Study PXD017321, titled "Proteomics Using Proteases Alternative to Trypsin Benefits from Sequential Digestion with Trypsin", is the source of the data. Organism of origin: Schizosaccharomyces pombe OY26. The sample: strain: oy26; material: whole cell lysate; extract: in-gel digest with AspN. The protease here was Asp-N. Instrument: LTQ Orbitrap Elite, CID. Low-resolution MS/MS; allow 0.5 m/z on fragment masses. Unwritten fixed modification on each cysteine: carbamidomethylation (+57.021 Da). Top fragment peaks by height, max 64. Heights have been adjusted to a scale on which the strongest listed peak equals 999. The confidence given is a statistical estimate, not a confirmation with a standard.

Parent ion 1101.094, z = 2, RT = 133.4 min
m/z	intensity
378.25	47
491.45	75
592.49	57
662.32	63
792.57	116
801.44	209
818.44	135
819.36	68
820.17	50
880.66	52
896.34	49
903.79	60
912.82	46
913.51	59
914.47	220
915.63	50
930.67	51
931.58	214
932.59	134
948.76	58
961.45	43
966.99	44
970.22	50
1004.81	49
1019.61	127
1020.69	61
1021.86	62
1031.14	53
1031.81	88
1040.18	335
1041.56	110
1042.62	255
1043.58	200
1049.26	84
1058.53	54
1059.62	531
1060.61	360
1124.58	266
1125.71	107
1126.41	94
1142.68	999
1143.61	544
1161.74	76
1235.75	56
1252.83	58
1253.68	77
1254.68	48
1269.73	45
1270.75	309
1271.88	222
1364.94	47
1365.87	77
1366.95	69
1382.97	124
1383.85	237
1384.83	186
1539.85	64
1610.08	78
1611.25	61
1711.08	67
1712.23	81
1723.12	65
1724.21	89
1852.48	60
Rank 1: DYVLGNGVLQPLLNILQSSAS (prob. 99%)
Molecular formula: C98H161N25O32
Theoretical neutral mass: 2200.1739 Da
Matched intensity: 69%
Bonds covered: 10 of 20
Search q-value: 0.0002
Neutral mass: 2200.173 Da
Stretches of unproven order: D1-V3, G5-N6, G7-V8, P11-L12, N14-I15, Q17-S21
Fragment assignments:
378.25	47	b3+
491.45	75	b4+
592.49	57	y6+
662.32	63	b6+
792.57	116	?
801.44	209	b8-NH3+ or y8-H2O+
818.44	135	b8+
819.36	68	?
820.17	50	?
880.66	52	?
896.34	49	?
903.79	60	?
912.82	46	?
913.51	59	b9-H2O+
914.47	220	b9-NH3+ or y9-H2O+
915.63	50	?
930.67	51	?
931.58	214	b9+
932.59	134	y9+
948.76	58	?
961.45	43	?
966.99	44	?
970.22	50	?
1004.81	49	?
1019.61	127	?
1020.69	61	?
1021.86	62	?
1031.14	53	?
1031.81	88	?
1040.18	335	?
1041.56	110	b10-H2O+
1042.62	255	b10-NH3+
1043.58	200	b10-NH3+ isotope
1049.26	84	?
1058.53	54	?
1059.62	531	b10+
1060.61	360	b10+ isotope
1124.58	266	?
1125.71	107	?
1126.41	94	?
1142.68	999	y11+
1143.61	544	y11+ isotope
1161.74	76	?
1235.75	56	?
1252.83	58	?
1253.68	77	y12-NH3+
1254.68	48	y12-NH3+ isotope
1269.73	45	b12+
1270.75	309	y12+
1271.88	222	y12+ isotope
1364.94	47	b13-H2O+
1365.87	77	?
1366.95	69	?
1382.97	124	b13+
1383.85	237	y13+
1384.83	186	y13+ isotope
1539.85	64	y15+
1610.08	78	b15+
1611.25	61	b15+ isotope
1711.08	67	y17+
1712.23	81	y17+ isotope
1723.12	65	b16+
1724.21	89	?
1852.48	60	?